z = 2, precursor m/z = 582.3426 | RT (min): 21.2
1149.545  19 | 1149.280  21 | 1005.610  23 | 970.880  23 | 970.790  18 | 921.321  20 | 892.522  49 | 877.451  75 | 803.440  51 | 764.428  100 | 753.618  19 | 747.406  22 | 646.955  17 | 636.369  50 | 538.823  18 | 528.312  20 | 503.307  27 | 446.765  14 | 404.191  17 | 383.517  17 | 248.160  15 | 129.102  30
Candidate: SALKQFQITK, very strong, 99%
PTMs: none; Error: -0.3 ppm; Intensity explained: 65%; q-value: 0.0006; Protein match: Uncharacterized protein (SS50377_14935, V6LL49); Location: 480-489; Taxon: Spironucleus salmonicida
Peak annotations: 248.160 is y2 | 636.369 is y5 | 764.428 is y6 | 892.522 is y7 | 446.765 is y7++ | 1005.610 is y8 | 503.307 is y8++ | 538.823 is y9++ | 528.312 is b5 | 803.440 is b7 | 129.102 is y1-H2O | 747.406 is y6-NH3 | 404.191 is internal-QFQ

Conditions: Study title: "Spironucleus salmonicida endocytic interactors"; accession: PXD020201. The sample is from Spironucleus salmonicida. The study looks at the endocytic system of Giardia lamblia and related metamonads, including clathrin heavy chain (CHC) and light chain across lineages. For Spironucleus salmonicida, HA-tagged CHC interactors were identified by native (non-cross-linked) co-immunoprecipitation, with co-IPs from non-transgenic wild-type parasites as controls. Conditions of this sample: extract: native anti-HA co-immunoprecipitation eluate. The proteins underwent trypsin digestion. Acquired on Orbitrap Fusion Lumos.